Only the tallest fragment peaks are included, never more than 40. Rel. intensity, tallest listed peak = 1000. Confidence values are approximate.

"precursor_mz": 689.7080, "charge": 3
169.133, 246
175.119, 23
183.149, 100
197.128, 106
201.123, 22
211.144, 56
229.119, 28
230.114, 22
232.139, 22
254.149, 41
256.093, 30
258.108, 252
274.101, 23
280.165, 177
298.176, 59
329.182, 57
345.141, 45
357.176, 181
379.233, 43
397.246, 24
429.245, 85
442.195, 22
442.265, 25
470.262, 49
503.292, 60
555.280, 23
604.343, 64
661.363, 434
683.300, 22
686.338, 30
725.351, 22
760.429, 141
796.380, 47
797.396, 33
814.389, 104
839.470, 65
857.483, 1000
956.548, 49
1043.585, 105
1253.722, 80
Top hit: GAEVIDTGAPISVPVGTGTLGR
Confidence: very high
Modifications: none
From protein: ATP synthase subunit beta, chloroplastic (atpB, R9ZU48)
Location: 71-92
Order not fixed by the main ion series: G1-E3, D6-T7, G8-A9, P10-I11, G18-L20
What each peak is: 169.133 -> internal-VP-CO, 175.119 -> y1, 183.149 -> internal-PI-CO, 197.128 -> internal-VP, 201.123 -> internal-IS, 211.144 -> internal-PI, 229.119 -> internal-EV, 230.114 -> a3, 232.139 -> y2, 254.149 -> internal-PVG, 256.093 -> internal-DTG-H2O, 258.108 -> b3, 274.101 -> internal-DTG, 280.165 -> internal-PIS-H2O, 298.176 -> internal-PIS, 329.182 -> a4, 345.141 -> internal-DTGA, 357.176 -> b4, 397.246 -> internal-PISV, 429.245 -> y9 2+, 442.265 -> a5, 470.262 -> b5, 503.292 -> y5, 604.343 -> y6, 661.363 -> y7, 686.338 -> b7, 725.351 -> b8-H2O, 760.429 -> y8, 796.380 -> b9-H2O, 814.389 -> b9, 839.470 -> y9-H2O, 857.483 -> y9, 956.548 -> y10, 1043.585 -> y11, 1253.722 -> y13

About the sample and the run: Conditions of this sample: method: Q Exactive HF. The proteins had been digested by trypsin. Fragmentation was carried out by HCD.